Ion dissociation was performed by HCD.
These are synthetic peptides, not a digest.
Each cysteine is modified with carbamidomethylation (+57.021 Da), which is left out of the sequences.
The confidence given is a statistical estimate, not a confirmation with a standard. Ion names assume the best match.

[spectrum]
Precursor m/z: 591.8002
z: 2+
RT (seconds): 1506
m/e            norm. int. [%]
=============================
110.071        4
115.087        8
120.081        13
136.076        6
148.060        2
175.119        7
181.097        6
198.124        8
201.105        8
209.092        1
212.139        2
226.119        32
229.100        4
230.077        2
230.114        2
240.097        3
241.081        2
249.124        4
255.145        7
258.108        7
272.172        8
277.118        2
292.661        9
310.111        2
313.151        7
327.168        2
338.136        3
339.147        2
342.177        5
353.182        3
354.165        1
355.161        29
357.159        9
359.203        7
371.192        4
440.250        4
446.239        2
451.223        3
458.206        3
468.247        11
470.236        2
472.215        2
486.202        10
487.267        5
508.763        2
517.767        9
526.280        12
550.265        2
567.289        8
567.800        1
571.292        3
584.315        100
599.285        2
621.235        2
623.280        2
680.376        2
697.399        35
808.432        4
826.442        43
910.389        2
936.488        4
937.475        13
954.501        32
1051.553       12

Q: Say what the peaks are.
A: {"y1 +R": 175.119, "y2 +P": 272.172, "y3 +S": 359.203, "y4 +Q": 487.267, "y5 +P": 584.315, "y5++": 292.661, "y6 +L": 697.399, "y7 +E": 826.442, "y8 +Q": 954.501, "y9 +P": 1051.553, "y9++": 526.280, "b2 +MP": 229.100, "b3 +Q": 357.159, "b4 +E": 486.202, "b5 +L": 599.285, "y2-NH3": 255.145, "y3-NH3": 342.177, "y4-NH3": 470.236, "y5-NH3": 567.289, "y6-NH3": 680.376, "y7-H2O": 808.432, "y8-H2O": 936.488, "y8-NH3": 937.475, "y9-NH3++": 517.767, "b3-H2O": 339.147, "a2": 201.105, "a4": 458.206, "a5": 571.292, "int. PQ-CO": 198.124, "int. PQ": 226.119, "int. QE-CO": 230.114, "int. QE-H2O": 240.097, "int. QE": 258.108, "int. PQS": 313.151, "int. QEL-H2O": 353.182, "int. PQE": 355.161, "int. QEL": 371.192, "int. PQEL": 468.247}

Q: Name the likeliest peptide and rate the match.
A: MPQELPQSPR
Assignment confidence: 99%
Alternative assignments: none